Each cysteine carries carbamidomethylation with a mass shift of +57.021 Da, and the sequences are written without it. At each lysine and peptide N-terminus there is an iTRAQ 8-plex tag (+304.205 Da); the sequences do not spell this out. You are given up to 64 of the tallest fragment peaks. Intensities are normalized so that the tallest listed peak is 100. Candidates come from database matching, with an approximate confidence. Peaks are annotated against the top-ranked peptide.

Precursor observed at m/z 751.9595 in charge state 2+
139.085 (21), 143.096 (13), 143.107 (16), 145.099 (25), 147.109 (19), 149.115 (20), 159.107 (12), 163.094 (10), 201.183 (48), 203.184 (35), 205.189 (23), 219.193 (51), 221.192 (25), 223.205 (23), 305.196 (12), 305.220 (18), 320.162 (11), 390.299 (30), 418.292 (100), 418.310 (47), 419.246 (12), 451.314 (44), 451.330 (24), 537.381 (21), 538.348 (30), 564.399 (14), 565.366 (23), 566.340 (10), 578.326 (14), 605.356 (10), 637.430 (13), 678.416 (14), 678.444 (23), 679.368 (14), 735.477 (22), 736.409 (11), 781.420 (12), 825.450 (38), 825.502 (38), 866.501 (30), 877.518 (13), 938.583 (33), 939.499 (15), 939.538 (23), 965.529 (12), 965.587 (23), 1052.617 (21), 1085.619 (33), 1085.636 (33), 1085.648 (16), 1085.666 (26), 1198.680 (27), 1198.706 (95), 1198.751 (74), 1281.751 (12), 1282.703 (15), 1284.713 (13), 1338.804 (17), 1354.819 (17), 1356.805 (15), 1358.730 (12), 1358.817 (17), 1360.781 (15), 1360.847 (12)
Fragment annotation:
451.314 y1 +K
538.348 y2 +S
637.430 y3 +V
938.583 y6 +IGM
1085.636 y7 +F
418.292 b1 +L
565.366 b2 +F
678.444 b3 +I
735.477 b4 +G
866.501 b5 +M
965.587 b6 +V
1052.617 b7 +S
390.299 a1
Peptide matches:
- LFIGMVSK (confidence 0.99)
Mods: only the fixed ones; Precursor neutral mass: 1501.904 Da

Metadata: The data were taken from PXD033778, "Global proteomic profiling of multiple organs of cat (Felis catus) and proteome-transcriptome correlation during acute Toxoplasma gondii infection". The sample was sourced from Felis catus. Experimental condition: time: 7 days post-infection. The digesting enzyme was trypsin. Acquisition was done on TripleTOF 5600.